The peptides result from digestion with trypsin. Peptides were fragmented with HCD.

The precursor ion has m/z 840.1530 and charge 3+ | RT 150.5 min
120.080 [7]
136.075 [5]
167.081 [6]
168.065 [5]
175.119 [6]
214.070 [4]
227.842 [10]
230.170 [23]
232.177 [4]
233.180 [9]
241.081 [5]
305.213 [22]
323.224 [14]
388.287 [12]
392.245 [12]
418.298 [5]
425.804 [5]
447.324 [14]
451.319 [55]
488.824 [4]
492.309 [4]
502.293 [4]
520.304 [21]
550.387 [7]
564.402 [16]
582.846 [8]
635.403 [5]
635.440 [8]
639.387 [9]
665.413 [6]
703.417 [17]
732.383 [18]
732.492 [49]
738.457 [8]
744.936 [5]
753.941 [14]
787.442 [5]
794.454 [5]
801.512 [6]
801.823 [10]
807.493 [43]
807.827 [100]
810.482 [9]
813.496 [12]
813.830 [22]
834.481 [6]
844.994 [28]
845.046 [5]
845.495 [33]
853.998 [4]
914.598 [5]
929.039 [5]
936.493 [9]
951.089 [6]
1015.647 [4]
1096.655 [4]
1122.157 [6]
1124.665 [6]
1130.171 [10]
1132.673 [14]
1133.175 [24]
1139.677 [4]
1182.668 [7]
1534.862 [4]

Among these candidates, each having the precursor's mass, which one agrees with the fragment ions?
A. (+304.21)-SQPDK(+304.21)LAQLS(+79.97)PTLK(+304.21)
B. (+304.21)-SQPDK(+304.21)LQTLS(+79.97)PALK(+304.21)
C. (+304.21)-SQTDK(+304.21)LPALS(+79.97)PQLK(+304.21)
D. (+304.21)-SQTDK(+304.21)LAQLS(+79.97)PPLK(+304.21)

Option B.

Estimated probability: 99%
Matched peaks: 451.319 (y1 +K(+304.21)); 564.402 (y2 +L); 635.440 (y3 +A); 732.492 (y4 +P); 392.245 (b1 +(+304.21)-S); 520.304 (b2 +Q); 732.383 (b4 +PD); 582.846 (b5^2 +K(+304.21)); 639.387 (b6^2 +L); 703.417 (b7^2 +Q); 753.941 (b8^2 +T); 810.482 (b9^2 +L); 801.512 (y5-H3PO4); 914.598 (y6-H3PO4); 1015.647 (y7-H3PO4); 845.046 (y10-H3PO4^2); 951.089 (y12-H3PO4^2); 502.293 (b2-H2O); 744.936 (b8-H2O^2); 844.994 (b10-H3PO4^2); 929.039 (b12-H3PO4^2); 492.309 (a2); 807.493 (precursor-H3PO4^3); 834.481 (precursor-NH3^3); 305.213 (cleaved tag); 807.827 (precursor-H3PO4^3 13C); 845.495 (b10-H3PO4^2 13C)